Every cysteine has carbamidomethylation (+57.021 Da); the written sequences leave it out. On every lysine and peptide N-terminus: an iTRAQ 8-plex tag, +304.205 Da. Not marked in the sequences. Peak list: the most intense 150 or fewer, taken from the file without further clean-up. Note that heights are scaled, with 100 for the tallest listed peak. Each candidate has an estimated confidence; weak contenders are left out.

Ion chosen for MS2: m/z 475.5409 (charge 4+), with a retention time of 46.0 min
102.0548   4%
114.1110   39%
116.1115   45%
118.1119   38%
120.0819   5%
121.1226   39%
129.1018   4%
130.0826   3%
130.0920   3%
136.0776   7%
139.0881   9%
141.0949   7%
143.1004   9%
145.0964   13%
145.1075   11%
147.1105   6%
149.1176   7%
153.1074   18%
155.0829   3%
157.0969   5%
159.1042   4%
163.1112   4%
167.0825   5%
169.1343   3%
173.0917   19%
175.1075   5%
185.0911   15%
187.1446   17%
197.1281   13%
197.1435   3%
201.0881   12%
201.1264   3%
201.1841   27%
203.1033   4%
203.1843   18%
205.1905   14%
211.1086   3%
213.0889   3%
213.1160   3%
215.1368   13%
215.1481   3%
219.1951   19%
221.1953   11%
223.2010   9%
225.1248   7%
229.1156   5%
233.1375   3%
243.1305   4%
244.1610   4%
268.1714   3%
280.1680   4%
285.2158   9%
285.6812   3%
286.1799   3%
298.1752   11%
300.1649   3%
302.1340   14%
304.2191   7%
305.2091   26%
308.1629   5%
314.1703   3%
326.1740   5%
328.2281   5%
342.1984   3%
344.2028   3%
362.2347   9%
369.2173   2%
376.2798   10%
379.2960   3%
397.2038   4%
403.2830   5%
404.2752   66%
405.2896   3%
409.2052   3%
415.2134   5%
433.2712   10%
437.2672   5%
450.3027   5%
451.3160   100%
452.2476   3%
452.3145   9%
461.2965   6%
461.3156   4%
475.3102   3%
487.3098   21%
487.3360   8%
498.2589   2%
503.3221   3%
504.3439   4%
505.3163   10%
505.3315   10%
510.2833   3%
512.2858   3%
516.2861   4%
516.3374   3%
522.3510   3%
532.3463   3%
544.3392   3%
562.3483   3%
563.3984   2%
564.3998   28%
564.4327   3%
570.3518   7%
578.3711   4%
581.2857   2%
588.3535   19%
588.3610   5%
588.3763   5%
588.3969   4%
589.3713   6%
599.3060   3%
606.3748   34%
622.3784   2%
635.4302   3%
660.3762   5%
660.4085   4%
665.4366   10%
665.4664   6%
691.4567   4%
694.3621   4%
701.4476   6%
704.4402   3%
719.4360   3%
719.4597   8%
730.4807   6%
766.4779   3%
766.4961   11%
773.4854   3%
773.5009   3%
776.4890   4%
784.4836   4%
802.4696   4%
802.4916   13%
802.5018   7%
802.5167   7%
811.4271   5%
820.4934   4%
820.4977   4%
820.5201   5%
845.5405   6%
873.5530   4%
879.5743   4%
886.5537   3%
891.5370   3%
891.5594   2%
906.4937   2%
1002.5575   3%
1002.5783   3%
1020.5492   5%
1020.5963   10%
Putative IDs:
1) VTTLTAELTTLK	0.99
Monoisotopic mass: 1898.1550 Da; Explained intensity: 43%; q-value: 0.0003; Protein match: Nuclear mitotic apparatus protein 1 N-terminal hook domain-containing protein (NUMA1, A0ABI8A9V2); Measured neutral mass: 1898.134 Da
Peak identities: 451.3160 is y(1); 564.3998 is y(2); 665.4366 is y(3); 766.4961 is y(4); 879.5743 is y(5); 404.2752 is b(1); 505.3315 is b(2); 606.3748 is b(3); 719.4597 is b(4); 820.4977 is b(5); 891.5370 is b(6); 1020.5963 is b(7); 487.3098 is b(2)-H2O; 588.3610 is b(3)-H2O; 701.4476 is b(4)-H2O; 802.5018 is b(5)-H2O; 1002.5783 is b(7)-H2O; 376.2798 is a(1); 578.3711 is a(3); 302.1340 is internal TAE; 314.1703 is internal AEL; 102.0548 is E immonium; 305.2091 is tag ion; 114.1110 is reporter ion; 116.1115 is reporter ion; 118.1119 is reporter ion; 121.1226 is reporter ion

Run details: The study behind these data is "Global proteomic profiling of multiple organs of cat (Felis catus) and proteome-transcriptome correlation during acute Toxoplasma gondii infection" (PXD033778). This sample is of Felis catus origin. The protease used was trypsin. Instrument: TripleTOF 5600.